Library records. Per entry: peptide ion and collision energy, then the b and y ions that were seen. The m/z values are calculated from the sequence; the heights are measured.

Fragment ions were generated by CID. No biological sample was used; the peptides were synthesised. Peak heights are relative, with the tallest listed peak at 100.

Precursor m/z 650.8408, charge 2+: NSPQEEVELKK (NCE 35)
[275.208] 1 [y2+]
[388.292] 3 [y3+]
[517.334] 2 [y4+]
[550.303] 100 [y9++]
[593.819] 12 [y10++]
[616.403] 3 [y5+]
[745.445] 4 [y6+]
[874.488] 4 [y7+]
[913.390] 2 [b8+]
[1002.547] 1 [y8+]
[1026.474] 2 [b9+]
[1099.599] 11 [y9+]
[1154.569] 1 [b10+]

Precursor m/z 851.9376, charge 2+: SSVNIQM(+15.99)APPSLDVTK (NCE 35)
[248.160] 2 [y2+]
[347.229] 12 [y3+]
[388.183] 8 [b4+]
[428.742] 3 [y8++]
[462.256] 33 [y4+]
[464.261] 5 [y9++]
[501.267] 24 [b5+]
[575.340] 20 [y5+]
[601.808] 10 [y11++]
[629.325] 8 [b6+]
[658.350] 3 [y12++]
[662.372] 10 [y6+]
[715.371] 44 [y13++]
[759.425] 47 [y7+]
[764.906] 27 [y14++]
[776.361] 28 [b7+]
[808.422] 2 [y15++]
[856.477] 53 [y8+]
[927.515] 100 [y9+]
[944.451] 8 [b9+]
[1041.503] 3 [b10+]
[1074.550] 76 [y10+]
[1128.535] 8 [b11+]
[1202.609] 95 [y11+]
[1241.620] 26 [b12+]
[1315.693] 12 [y12+]
[1356.646] 9 [b13+]
[1429.736] 7 [y13+]
[1455.715] 17 [b14+]
[1556.762] 15 [b15+]

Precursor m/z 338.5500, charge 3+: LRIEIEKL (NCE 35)
[130.602] 4 [y2++]
[132.102] 3 [y1+]
[135.600] 2 [b2++]
[192.142] 4 [b3++]
[195.123] 2 [y3++]
[251.665] 40 [y4++]
[256.663] 100 [b4++]
[260.197] 26 [y2+]
[270.192] 43 [b2+]
[313.205] 26 [b5++]
[316.187] 5 [y5++]
[372.729] 49 [y6++]
[377.727] 2 [b6++]
[383.277] 19 [b3+]
[389.239] 81 [y3+]
[441.774] 12 [b7++]
[450.779] 57 [y7++]
[502.324] 95 [y4+]
[512.319] 77 [b4+]
[625.403] 3 [b5+]
[631.366] 3 [y5+]
[754.446] 2 [b6+]

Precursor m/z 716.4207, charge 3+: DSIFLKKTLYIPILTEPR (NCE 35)
[272.172] 13 [y2+]
[316.150] 3 [b3+]
[401.214] 2 [y3+]
[413.245] 31 [y7++]
[463.219] 5 [b4+]
[469.787] 3 [y8++]
[502.262] 10 [y4+]
[523.816] 4 [b9++]
[551.319] 2 [y9++]
[576.303] 8 [b5+]
[605.348] 5 [b10++]
[607.861] 2 [y10++]
[615.346] 20 [y5+]
[658.385] 3 [y11++]
[661.890] 18 [b11++]
[704.398] 9 [b6+]
[722.432] 3 [y12++]
[728.430] 7 [y6+]
[766.958] 5 [b13++]
[786.480] 7 [y13++]
[823.500] 8 [b14++]
[825.483] 100 [y7+]
[832.493] 4 [b7+]
[843.022] 6 [y14++]
[874.024] 6 [b15++]
[916.556] 8 [y15++]
[933.540] 2 [b8+]
[938.567] 25 [y8+]
[987.072] 2 [b17++]
[1046.625] 2 [b9+]
[1101.630] 3 [y9+]
[1209.688] 3 [b10+]
[1322.772] 15 [b11+]